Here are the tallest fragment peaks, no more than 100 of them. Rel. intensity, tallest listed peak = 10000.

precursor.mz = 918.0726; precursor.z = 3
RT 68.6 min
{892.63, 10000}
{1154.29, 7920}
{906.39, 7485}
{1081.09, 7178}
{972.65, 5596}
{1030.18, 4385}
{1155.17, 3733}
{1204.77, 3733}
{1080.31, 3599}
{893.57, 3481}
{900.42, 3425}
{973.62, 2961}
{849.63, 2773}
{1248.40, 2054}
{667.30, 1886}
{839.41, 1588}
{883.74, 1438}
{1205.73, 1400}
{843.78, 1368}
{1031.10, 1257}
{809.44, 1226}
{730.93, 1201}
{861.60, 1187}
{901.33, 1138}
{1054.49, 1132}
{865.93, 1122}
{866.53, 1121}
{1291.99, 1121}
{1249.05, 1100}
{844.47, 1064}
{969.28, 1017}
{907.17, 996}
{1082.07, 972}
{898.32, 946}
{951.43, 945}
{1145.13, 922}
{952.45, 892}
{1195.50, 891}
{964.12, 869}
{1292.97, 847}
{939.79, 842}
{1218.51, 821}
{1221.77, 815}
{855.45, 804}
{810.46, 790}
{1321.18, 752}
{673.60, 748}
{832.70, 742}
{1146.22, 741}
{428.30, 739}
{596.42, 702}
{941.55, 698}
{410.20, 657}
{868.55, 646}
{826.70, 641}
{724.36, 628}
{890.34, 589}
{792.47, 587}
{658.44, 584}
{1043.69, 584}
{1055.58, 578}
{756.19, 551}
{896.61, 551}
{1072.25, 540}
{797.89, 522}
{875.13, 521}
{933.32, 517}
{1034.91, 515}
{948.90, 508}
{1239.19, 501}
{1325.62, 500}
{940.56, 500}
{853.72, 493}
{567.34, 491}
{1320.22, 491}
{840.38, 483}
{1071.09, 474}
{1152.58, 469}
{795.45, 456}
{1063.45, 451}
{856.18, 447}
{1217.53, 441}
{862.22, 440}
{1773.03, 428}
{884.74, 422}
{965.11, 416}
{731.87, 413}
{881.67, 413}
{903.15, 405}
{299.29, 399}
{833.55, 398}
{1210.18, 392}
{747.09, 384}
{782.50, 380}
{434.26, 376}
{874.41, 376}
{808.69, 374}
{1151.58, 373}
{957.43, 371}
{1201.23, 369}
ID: LGSSTFTDC(cam)PPEDKYNTGDAYAQSK, 99%
Formula: C117H174N30O45S
Explained intensity: 47%
Cleavages seen: 19 of 24
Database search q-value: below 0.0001
Neutral mass: 2751.196 Da
Order taken from the database: N16-T17, Y21-K25
Marked peaks: y16++ (892.63); y20++ (1154.29); y17++ (972.65); y18++ (1030.18); y21++ (1204.77); y19++ (1080.31); b15++ (849.63); y22++ (1248.40); y6+ (667.30); y8+ (839.41); y15++ (843.78); b8+ (809.44); y13++ (730.93); y23+++ (861.60); y10+ (1054.49); y23++ (1291.99); b9+ (969.28); b16-H2O++ or b16-NH3++ (898.32); b9-H2O+ (951.43); y20-H2O++ (1145.13); b8+ iso1 (810.46); y12++ (673.60); b5-H2O+ (428.30); y5+ (596.42); b19++ (1043.69); y10+ iso1 (1055.58); y24++ (1320.22); y8+ iso1 (840.38); y14++ (795.45); y11+ (1217.53); y7+ (782.50); b17++ (957.43)

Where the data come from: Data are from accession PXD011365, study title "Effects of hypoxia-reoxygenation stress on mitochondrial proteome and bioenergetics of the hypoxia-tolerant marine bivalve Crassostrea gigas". Species sampled: Magallana gigas. Sample details: material: gill mitochondria; extract: phosphoprotein-enriched mitochondrial proteins. Protein cleavage by trypsin. These are CID spectra. Fragment tolerance: 0.5 m/z.